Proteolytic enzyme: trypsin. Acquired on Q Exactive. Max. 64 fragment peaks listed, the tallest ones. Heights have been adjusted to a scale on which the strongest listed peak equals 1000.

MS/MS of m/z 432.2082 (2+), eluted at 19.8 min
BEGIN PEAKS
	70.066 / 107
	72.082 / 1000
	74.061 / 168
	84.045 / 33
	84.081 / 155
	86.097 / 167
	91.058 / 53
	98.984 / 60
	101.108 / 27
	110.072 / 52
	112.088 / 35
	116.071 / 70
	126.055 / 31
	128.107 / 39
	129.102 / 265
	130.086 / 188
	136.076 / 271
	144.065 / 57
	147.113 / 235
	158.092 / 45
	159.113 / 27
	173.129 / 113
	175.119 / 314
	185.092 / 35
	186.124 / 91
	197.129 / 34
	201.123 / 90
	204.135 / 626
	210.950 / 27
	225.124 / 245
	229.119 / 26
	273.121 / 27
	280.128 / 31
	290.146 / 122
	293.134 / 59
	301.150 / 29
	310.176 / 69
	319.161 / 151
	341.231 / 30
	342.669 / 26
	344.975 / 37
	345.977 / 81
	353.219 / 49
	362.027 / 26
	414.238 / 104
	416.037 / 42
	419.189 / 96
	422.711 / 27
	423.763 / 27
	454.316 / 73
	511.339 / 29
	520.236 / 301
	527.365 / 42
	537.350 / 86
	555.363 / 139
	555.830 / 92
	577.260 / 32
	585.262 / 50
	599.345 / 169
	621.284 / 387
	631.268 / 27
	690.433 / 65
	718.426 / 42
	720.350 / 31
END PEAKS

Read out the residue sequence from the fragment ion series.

A neutral mass of 862.402 Da follows from the precursor at m/z 432.2082 with charge 2+.

Reading the y ions from the C-terminus, with water plus a proton (19.018) as the start:
y1 175.119: +156.101 = R
y2 290.146: +115.027 = D
y3 419.189: +129.043 = E
y4 520.236: +101.047 = T
y5 621.284: +101.048 = T
y6 720.350: +99.066 = V
Step from the last y ion to MH+: 143.06 = T with the terminal +42.01

The peptide [Acetyl]-TVTTEDR is the match, with a theoretical mass of 862.403 Da.

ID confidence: 99%
Peaks accounted for:
ion	m/z
imm V	72.082
imm T	74.061
imm E-H2O	84.045
imm R-NH3	112.088
a1	116.071
b1	144.065
y1-NH3	158.092
y1	175.119
b2-H2O	225.124
y2-NH3	273.121
y2	290.146
y3	419.189
y4	520.236
y5	621.284
y6	720.350
Probable co-eluting peptide: RAILTYK, charge 2, m/z 432.77; its peaks: y1 147.113, y2 310.176, b3 341.231, b4 454.316, b5 555.363, b6 718.426